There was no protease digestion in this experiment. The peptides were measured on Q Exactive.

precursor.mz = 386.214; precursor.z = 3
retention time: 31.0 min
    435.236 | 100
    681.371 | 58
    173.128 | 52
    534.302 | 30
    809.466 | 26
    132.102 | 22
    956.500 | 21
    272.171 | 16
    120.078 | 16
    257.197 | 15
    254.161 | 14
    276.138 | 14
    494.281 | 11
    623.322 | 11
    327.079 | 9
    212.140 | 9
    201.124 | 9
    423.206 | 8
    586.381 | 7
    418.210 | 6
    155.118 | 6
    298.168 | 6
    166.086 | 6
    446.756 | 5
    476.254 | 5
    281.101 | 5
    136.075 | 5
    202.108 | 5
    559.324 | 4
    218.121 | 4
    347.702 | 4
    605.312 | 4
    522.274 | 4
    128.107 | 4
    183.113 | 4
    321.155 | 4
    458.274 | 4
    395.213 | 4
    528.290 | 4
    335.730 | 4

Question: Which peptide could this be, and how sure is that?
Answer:
1. TVM[+15.9949]KFVPRY (almost certain, 99%)

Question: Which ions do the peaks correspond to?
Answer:
  435.236 y3
  681.371 y5
  173.128 a2
  534.302 y4
  809.466 y6
  956.500 y7
  120.078 imm F
  254.161 int PR
  276.138 int M[+15.9949]K
  623.322 b5
  201.124 b2
  423.206 int M[+15.9949]KF
  418.210 y3-NH3
  476.254 b4
  136.075 imm Y
  559.324 b5-CH4SO
  218.121 y3^2
  605.312 b5-H2O
  522.274 int VM[+15.9949]KF
  183.113 b2-H2O
  321.155 y2-NH3
  528.290 y8^2

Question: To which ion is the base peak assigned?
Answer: m/z 435.236 is assigned as y3, that is, the last 3 residues (PRY), charge 1+.